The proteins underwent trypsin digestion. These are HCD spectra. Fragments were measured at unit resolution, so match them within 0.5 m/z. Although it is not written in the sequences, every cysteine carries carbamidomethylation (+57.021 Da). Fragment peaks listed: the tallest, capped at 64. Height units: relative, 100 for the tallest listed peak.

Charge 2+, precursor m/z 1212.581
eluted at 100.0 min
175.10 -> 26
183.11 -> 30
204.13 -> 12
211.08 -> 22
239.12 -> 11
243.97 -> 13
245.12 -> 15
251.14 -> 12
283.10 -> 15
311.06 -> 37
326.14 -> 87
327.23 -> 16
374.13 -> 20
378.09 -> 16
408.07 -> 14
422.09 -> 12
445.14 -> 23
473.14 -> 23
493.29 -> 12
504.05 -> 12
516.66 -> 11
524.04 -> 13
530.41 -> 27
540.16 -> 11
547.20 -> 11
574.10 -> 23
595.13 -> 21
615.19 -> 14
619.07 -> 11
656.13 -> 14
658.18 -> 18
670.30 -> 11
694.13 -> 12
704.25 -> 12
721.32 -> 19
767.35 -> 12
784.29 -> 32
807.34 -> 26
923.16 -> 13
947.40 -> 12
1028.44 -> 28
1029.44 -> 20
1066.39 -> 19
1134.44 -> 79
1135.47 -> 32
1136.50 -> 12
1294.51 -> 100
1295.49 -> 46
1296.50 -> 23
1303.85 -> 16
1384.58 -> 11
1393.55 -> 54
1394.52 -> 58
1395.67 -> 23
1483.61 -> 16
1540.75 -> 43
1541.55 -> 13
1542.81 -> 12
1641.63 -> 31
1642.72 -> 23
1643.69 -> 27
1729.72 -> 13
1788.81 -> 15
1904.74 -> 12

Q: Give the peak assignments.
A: 175.10 [y_1]; 524.04 [y_4]; 595.13 [y_5]; 694.13 [y_6]; 807.34 [y_7]; 1134.44 [y_10]; 1294.51 [y_11]; 1393.55 [y_12]; 1540.75 [y_13]; 1641.63 [y_14]; 1788.81 [y_15]; 311.06 [b_2]; 408.07 [b_3]; 283.10 [a_2]; 1135.47 [y_10+i]; 1295.49 [y_11+i]; 1394.52 [y_12+i]; 1541.55 [y_13+i]; 1642.72 [y_14+i]

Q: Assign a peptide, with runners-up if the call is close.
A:
* FYPLDFTFVCPTEIVAFSDR (confidence 99%)

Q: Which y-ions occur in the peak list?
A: y1, y4, y5, y6, y7, y10, y11, y12, y13, y14 and y15.

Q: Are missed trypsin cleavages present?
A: None were missed.